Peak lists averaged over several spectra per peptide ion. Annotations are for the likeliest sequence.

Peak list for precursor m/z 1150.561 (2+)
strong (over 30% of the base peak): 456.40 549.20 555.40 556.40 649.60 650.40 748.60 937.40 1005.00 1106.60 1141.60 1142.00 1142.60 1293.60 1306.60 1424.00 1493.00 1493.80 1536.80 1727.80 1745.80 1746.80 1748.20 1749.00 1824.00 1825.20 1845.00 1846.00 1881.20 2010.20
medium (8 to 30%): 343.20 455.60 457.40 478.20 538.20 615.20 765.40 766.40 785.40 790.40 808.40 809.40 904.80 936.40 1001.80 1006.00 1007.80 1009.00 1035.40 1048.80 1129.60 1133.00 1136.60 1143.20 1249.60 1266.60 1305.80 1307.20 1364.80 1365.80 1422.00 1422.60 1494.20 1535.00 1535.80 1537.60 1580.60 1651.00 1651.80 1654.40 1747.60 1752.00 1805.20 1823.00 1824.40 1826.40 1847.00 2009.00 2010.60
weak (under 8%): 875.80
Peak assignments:
343.20: b(3)
456.40: b(4)
457.40: b(4) isotope
478.20: y(5)
538.20: b(5)-NH3
549.20: y(6)
555.40: b(5)
650.40: y(7)
748.60: b(7)-NH3
765.40: b(7)
790.40: y(9)-H2O
808.40: y(9)
936.40: y(10)
1007.80: b(9)
1035.40: y(11)
1136.60: b(10)
1141.60: precursor-H2O²⁺
1293.60: y(13)
1364.80: b(12)
1422.60: y(14)
1493.00: b(13)
1535.80: y(15)
1651.00: b(15)
1651.80: b(15) isotope
1745.80: y(17)
1746.80: y(17) isotope
1752.00: b(16)
1823.00: b(17)
1845.00: y(18)
1846.00: y(18) isotope
2009.00: b(19)
Candidate: DNLIVPILEEEVQSATAGESDA (almost certain)
Mods: none
Bond coverage: 14 of 21

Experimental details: The sample was obtained from Danio rerio. Fragmentation was carried out by CID. MS2 resolution: low (0.5 m/z tolerance).